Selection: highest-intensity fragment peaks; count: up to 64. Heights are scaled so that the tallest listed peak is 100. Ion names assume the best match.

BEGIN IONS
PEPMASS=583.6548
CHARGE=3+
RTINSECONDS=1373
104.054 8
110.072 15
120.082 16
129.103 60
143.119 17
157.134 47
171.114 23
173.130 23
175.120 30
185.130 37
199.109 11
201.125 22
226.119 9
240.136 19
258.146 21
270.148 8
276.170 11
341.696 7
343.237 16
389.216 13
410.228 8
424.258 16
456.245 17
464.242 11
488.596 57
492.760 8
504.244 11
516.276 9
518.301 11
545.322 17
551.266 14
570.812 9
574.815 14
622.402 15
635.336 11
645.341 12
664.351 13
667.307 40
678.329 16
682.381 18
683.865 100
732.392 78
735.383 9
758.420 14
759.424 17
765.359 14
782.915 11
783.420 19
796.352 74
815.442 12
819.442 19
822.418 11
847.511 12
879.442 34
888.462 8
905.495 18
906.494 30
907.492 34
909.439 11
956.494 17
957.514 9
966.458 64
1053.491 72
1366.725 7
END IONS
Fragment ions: y1 = 175.12, y4 = 545.32, y5 = 682.38, y5^2+ = 341.70, y6 = 819.44, y6^2+ = 410.23, y7 = 956.49, y9^2+ = 570.81, y10^2+ = 635.34, y11 = 1366.73, y11^2+ = 683.87, y12^2+ = 732.39, y12^3+ = 488.60, y13^2+ = 782.92, b2 = 185.13, a2 = 157.13, internal PPEALH = 645.34, immonium H = 110.07, y13^2+ isotope = 783.42
Possible identities:
  ALTPPEALHHHWLAR (0.99)
Modified residues: none; Molecular formula: C81H121N25O19; Precursor mass error: +8.9 ppm; Explained intensity: 36%; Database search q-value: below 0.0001; Measured neutral mass: 1747.943 Da; Order not fixed by the main ion series: A1-L2, A7-L8, W12-A14

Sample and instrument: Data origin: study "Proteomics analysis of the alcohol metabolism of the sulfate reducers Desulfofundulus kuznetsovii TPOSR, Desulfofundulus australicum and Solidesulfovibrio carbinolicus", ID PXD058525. Experimental condition: material: cells; genotype: wild type; treatment: electron donor: methanol; dose: 20 mM; medium: sulfate basal medium with cobalt and vitamin B12; time: mid-exponential phase. Digestion enzyme: trypsin. How were the spectra acquired? On Orbitrap Exploris 480, using HCD.